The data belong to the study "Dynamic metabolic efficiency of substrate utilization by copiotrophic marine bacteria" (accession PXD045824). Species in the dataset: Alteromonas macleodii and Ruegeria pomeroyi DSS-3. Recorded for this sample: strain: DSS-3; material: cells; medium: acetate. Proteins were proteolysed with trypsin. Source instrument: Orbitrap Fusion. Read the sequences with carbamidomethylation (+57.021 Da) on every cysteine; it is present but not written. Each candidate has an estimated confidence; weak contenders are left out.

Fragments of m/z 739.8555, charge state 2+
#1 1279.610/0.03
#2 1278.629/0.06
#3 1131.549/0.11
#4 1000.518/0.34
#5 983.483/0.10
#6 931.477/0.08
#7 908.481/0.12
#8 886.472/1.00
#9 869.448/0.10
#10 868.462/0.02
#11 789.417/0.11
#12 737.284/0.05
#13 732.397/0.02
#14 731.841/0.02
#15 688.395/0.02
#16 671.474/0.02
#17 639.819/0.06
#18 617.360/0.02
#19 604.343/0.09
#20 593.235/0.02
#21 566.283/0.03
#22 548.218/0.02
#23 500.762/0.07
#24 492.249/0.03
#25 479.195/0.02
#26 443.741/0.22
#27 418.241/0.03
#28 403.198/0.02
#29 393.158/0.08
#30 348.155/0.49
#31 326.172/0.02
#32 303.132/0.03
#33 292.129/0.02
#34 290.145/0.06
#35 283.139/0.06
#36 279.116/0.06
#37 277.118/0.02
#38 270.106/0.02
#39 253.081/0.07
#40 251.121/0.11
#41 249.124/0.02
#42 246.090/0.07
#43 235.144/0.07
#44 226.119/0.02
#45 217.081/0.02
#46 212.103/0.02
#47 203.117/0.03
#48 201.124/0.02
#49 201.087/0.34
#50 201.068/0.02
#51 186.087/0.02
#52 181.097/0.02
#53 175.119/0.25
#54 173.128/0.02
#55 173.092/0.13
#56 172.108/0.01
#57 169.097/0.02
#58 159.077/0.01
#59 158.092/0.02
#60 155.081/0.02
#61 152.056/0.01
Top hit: AEFMNPGQSVKDR (99%)
PTMs: none | Chemical formula: C62H99N19O21S | Calculated mass: 1477.6984 Da | Bond coverage: 10 of 12 | Species: Ruegeria pomeroyi | Residues the ladder does not order: A1-E2, S9-V10
Fragment matches:
y1	175.119
y2	290.145
y3	418.241
y5	604.343
y6	732.397
y7	789.417
y8	886.472
y8^2+	443.741
y9	1000.518
y9^2+	500.762
y10	1131.549
y10^2+	566.283
y11	1278.629
y11^2+	639.819
b2	201.087
b3	348.155
b4	479.195
b5	593.235
y1-NH3	158.092
y8-H2O	868.462
y8-NH3	869.448
y9-NH3	983.483
y9-NH3^2+	492.249
a2	173.092
PG internal	155.081
GQ internal	186.087
NP internal	212.103
MN internal	246.090
EF-CO internal	249.124
FM-CO internal	251.121
EF internal	277.118
FM internal	279.116
PGQ internal	283.139
FMN internal	393.158